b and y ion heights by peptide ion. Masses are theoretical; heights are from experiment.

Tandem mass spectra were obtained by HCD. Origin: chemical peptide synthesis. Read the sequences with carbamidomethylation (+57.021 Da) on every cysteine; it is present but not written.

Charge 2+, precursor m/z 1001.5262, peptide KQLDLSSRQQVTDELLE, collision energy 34
- (1632.807,2) = y14
- (1517.781,6) = y13
- (1499.781,4) = b13
- (1404.697,6) = y12
- (1384.754,2) = b12
- (1317.664,5) = y11
- (1283.707,10) = b11
- (1184.638,8) = b10
- (1056.580,6) = b9
- (928.521,36) = b8
- (928.000,23) = b16(2+)
- (871.458,64) = b15(2+)
- (814.916,100) = b14(2+)
- (759.394,4) = y13(2+)
- (750.394,74) = b13(2+)
- (719.346,3) = y6
- (692.881,15) = b12(2+)
- (685.388,6) = b6
- (642.357,26) = b11(2+)
- (598.356,14) = b5
- (592.823,22) = b10(2+)
- (528.793,3) = b9(2+)
- (503.271,2) = y4
- (485.272,33) = b4
- (374.229,4) = y3
- (370.245,23) = b3
- (261.145,38) = y2
- (257.161,21) = b2
- (148.060,15) = y1

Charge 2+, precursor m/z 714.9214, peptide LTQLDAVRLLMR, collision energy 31
- (1254.724,22) = b11
- (1010.599,6) = b9
- (973.561,4) = y8
- (897.515,8) = b8
- (858.534,6) = y7
- (658.379,12) = y11(2+)
- (642.346,5) = b6
- (607.856,8) = y10(2+)
- (571.309,5) = b5
- (543.826,5) = y9(2+)
- (532.328,8) = y4
- (487.284,5) = y8(2+)
- (429.771,100) = y7(2+)
- (419.243,4) = y3
- (343.198,10) = b3
- (215.139,10) = b2
- (175.119,56) = y1

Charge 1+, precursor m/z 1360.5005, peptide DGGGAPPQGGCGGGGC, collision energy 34
- (1131.431,1) = y13
- (1125.438,1) = b14
- (1074.409,1) = y12
- (1068.416,1) = b13
- (1011.395,1) = b12
- (1003.372,100) = y11
- (954.373,1) = b11
- (906.319,15) = y10
- (809.266,2) = y9
- (794.343,2) = b10
- (737.321,2) = b9
- (681.208,5) = y8
- (680.300,2) = b8
- (624.186,2) = y7
- (567.165,2) = y6
- (552.241,1) = b7
- (455.188,2) = b6
- (407.134,3) = y5
- (358.136,1) = b5
- (350.113,1) = y4
- (293.091,1) = y3
- (287.099,1) = b4
- (236.070,1) = y2
- (179.048,1) = y1

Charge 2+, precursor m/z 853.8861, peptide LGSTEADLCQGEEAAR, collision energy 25
- (1593.681,1) = y15
- (1536.659,1) = y14
- (1532.653,4) = b15
- (1461.616,2) = b14
- (1449.627,4) = y13
- (1390.579,4) = b13
- (1348.580,21) = y12
- (1261.536,5) = b12
- (1219.537,66) = y11
- (1148.500,71) = y10
- (1132.494,2) = b11
- (1075.472,8) = b10
- (1033.473,48) = y9
- (947.414,8) = b9
- (920.389,100) = y8
- (797.344,11) = y15(2+)
- (787.383,17) = b8
- (768.833,15) = y14(2+)
- (760.358,41) = y7
- (725.317,15) = y13(2+)
- (674.794,5) = y12(2+)
- (674.299,30) = b7
- (632.300,50) = y6
- (610.272,3) = y11(2+)
- (575.278,9) = y5
- (574.754,1) = y10(2+)
- (559.272,15) = b6
- (517.240,1) = y9(2+)
- (488.235,16) = b5
- (460.698,1) = y8(2+)
- (446.236,21) = y4
- (359.193,5) = b4
- (317.193,18) = y3
- (258.145,5) = b3
- (246.156,14) = y2
- (175.119,14) = y1
- (171.113,4) = b2

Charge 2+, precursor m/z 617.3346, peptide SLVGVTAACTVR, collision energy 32
- (1033.546,31) = y10
- (934.477,100) = y9
- (877.456,15) = y8
- (778.388,99) = y7
- (677.340,34) = y6
- (606.303,24) = y5
- (535.266,7) = y4
- (517.277,2) = y10(2+)
- (456.282,4) = b5
- (389.697,2) = y7(2+)
- (375.235,3) = y3
- (357.213,19) = b4
- (300.192,8) = b3
- (274.187,1) = y2
- (201.123,59) = b2
- (175.119,9) = y1

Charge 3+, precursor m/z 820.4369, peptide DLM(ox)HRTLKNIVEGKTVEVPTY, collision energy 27
- (1221.636,3) = y11
- (1139.615,2) = b20(2+)
- (1125.583,1) = b9
- (1122.568,3) = y10
- (1042.579,4) = y18(2+)
- (1040.565,58) = b18(2+)
- (1011.540,3) = b8
- (993.525,2) = y9
- (991.030,11) = b17(2+)
- (926.509,4) = b16(2+)
- (883.445,3) = b7
- (876.975,3) = b15(2+)
- (826.451,3) = b14(2+)
- (762.404,1) = b13(2+)
- (733.893,5) = b12(2+)
- (707.361,1) = y6
- (669.372,11) = b11(2+)
- (619.837,12) = b10(2+)
- (611.322,1) = y11(2+)
- (563.295,7) = b9(2+)
- (506.274,7) = b8(2+)
- (497.266,1) = y9(2+)
- (479.250,6) = y4
- (380.182,100) = y3
- (283.129,12) = y2
- (229.118,4) = b2
- (182.081,8) = y1

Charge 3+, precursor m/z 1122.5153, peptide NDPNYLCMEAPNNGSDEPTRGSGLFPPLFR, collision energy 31
- (1573.849,4) = y14
- (1568.734,4) = y28(2+)
- (1520.208,5) = y27(2+)
- (1463.187,10) = y26(2+)
- (1444.806,4) = y13
- (1381.655,36) = y25(2+)
- (1325.113,68) = y24(2+)
- (1245.098,34) = y23(2+)
- (1179.577,32) = y22(2+)
- (1115.056,61) = y21(2+)
- (1090.604,9) = y10
- (1079.537,100) = y20(2+)
- (1033.583,2) = y9
- (1031.011,4) = y19(2+)
- (1008.391,2) = b8
- (973.990,7) = y18(2+)
- (946.551,3) = y8
- (916.968,8) = y17(2+)
- (888.457,7) = y16(2+)
- (877.351,5) = b7
- (844.941,3) = y15(2+)
- (787.428,49) = y14(2+)
- (776.445,4) = y6
- (722.907,26) = y13(2+)
- (717.320,14) = b6
- (629.377,18) = y5
- (604.236,23) = b5
- (532.324,3) = y4
- (441.173,7) = b4
- (327.130,9) = b3
- (322.187,2) = y2
- (230.077,8) = b2
- (175.119,18) = y1

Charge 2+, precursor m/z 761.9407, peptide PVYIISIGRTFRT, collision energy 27
- (937.521,15) = y8
- (713.414,16) = y12(2+)
- (702.411,100) = b12(2+)
- (663.880,28) = y11(2+)
- (586.360,15) = b5
- (473.276,38) = b4
- (360.192,78) = b3
- (197.128,55) = b2
- (120.066,15) = y1

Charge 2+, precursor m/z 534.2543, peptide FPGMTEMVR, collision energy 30
- (920.433,19) = y8
- (823.380,66) = y7
- (766.359,16) = y6
- (635.318,26) = y5
- (460.720,100) = y8(2+)
- (405.228,7) = y3
- (302.150,6) = b3
- (245.128,12) = b2
- (175.119,15) = y1

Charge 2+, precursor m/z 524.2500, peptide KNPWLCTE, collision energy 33
- (900.440,3) = b7
- (805.355,4) = y6
- (799.392,8) = b6
- (639.361,34) = b5
- (526.277,33) = b4
- (522.223,5) = y4
- (409.139,31) = y3
- (340.198,3) = b3
- (320.184,3) = b5(2+)
- (263.642,4) = b4(2+)
- (249.108,100) = y2
- (243.145,28) = b2
- (148.060,87) = y1

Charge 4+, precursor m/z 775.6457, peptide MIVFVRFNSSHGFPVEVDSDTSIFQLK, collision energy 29
- (1522.762,8) = b13
- (1153.573,17) = y10
- (1132.544,7) = b20(2+)
- (1075.030,6) = b19(2+)
- (1038.547,19) = y9
- (1031.514,22) = b18(2+)
- (974.001,17) = b17(2+)
- (959.981,5) = y17(2+)
- (951.515,28) = y8
- (924.467,100) = b16(2+)
- (859.945,43) = b15(2+)
- (836.488,36) = y7
- (810.411,7) = b14(2+)
- (761.885,53) = b13(2+)
- (735.440,40) = y6
- (688.351,19) = b12(2+)
- (648.408,29) = y5
- (640.323,5) = y17(3+)
- (616.647,3) = b16(3+)
- (535.324,48) = y4
- (508.259,6) = b13(3+)
- (418.747,4) = y7(2+)
- (388.255,13) = y3
- (368.224,3) = y6(2+)
- (344.200,8) = b3
- (260.197,19) = y2
- (245.132,28) = b2
- (147.113,13) = y1

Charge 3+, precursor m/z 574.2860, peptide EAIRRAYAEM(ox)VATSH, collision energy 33
- (790.340,1) = y7
- (783.391,32) = b14(2+)
- (760.886,6) = y13(2+)
- (739.875,18) = b13(2+)
- (689.351,12) = b12(2+)
- (661.297,1) = y6
- (653.832,8) = b11(2+)
- (604.298,9) = b10(2+)
- (530.780,11) = b9(2+)
- (514.262,4) = y5
- (466.259,2) = b8(2+)
- (430.741,1) = b7(2+)
- (415.194,7) = y4
- (344.156,8) = y3
- (331.152,1) = y6(2+)
- (313.690,2) = b5(2+)
- (243.109,25) = y2
- (201.087,2) = b2
- (156.077,100) = y1

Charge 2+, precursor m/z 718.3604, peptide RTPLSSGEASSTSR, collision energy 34
- (1279.612,46) = y13
- (1178.565,100) = y12
- (1081.512,22) = y11
- (968.428,48) = y10
- (899.458,26) = b9
- (828.421,20) = b8
- (794.364,25) = y8
- (608.300,49) = y6
- (589.786,24) = y12(2+)
- (450.233,21) = b9(2+)
- (450.231,21) = y4
- (258.156,16) = b2
- (175.119,81) = y1